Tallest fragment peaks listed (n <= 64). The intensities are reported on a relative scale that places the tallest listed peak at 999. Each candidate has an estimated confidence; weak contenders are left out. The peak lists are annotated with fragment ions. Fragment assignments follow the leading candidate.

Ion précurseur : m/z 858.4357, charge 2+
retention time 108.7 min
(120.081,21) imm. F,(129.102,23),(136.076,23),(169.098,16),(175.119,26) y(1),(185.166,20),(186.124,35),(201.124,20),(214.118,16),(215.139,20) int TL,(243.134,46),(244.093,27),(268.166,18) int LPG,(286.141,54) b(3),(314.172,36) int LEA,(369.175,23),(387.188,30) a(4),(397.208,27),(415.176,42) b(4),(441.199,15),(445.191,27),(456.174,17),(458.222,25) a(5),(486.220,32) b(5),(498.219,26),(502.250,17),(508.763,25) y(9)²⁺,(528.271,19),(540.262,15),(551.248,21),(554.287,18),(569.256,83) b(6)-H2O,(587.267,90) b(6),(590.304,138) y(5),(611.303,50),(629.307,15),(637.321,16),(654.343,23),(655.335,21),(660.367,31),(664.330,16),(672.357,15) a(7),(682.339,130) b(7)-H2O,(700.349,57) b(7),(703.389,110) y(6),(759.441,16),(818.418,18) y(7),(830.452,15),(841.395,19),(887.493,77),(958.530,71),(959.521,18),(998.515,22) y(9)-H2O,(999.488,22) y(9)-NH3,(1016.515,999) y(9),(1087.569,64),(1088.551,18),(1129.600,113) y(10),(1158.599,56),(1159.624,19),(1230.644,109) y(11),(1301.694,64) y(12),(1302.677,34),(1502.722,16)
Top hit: GDLEATLPTDLPGNFR
How sure: near certain
Chemical formula: C75H118N20O26
Mass error: +2.5 ppm
Matched intensity: 69%
Backbone bonds with an ion: 9 of 15
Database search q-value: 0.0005
Protein: Probably MCP type chemoreceptor (mcpH, Q1MM82)
Residues: 202-217
Precursor neutral mass: 1714.857 Da
Order not shown by the fragments: G1-L3, P8-T9, P12-F15
Further peaks fit a co-eluting peptide: ELSDLAEAGAVGDISLR (2+, m/z 858.45): b(2) at 243.134 | b(4) at 445.191 | y(6) at 660.367 | y(7) at 759.441 | y(9) at 887.493 | y(10) at 958.530 | y(11) at 1087.569

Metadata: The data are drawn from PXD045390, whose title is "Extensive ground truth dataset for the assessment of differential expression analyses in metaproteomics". Enzymatic digestion was performed using trypsin. Instrument: Orbitrap Exploris 480, HCD.